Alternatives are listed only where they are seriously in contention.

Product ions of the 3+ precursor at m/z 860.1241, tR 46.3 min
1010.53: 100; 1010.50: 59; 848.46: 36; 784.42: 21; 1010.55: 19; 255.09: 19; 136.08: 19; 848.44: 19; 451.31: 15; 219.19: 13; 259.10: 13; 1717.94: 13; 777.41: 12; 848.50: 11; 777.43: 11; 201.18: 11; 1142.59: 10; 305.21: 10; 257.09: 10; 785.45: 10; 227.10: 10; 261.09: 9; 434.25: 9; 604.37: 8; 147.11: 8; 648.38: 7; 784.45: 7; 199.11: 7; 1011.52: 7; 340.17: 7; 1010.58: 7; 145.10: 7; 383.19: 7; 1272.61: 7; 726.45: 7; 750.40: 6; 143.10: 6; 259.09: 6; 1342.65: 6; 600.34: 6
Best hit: [+304.2054]-ELTEAYMEALIPEPSPTNIR (confident, 99%)
Elemental formula: C107[13C]7H184N27[15N]O37S
Calculated monoisotopic mass: 2577.3303 Da
Mass error: +7.8 ppm
Explained intensity: 46%
Bonds covered: 10 of 19
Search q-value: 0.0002
Observed mass: 2577.350 Da
What each peak is: 136.08 Y immonium; 199.11 int(PT); 261.09 int(ME); 305.21 whole tag; 383.19 int(PSPT); 434.25 b1; 600.34 y5; 648.38 b3; 777.43 b4; 784.42 y7; 848.46 b5; 1010.53 y9; 1011.52 b6; 1142.59 b7; 1342.65 b9

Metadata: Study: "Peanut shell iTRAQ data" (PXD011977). Sample organism: Arachis hypogaea. Sample conditions: run type: fraction series; material: shell; extract: high-pH reversed-phase peptide fraction; itraq channels: mixed treatment conditions. Digestion was done with trypsin. Note that the instrument was TripleTOF 5600.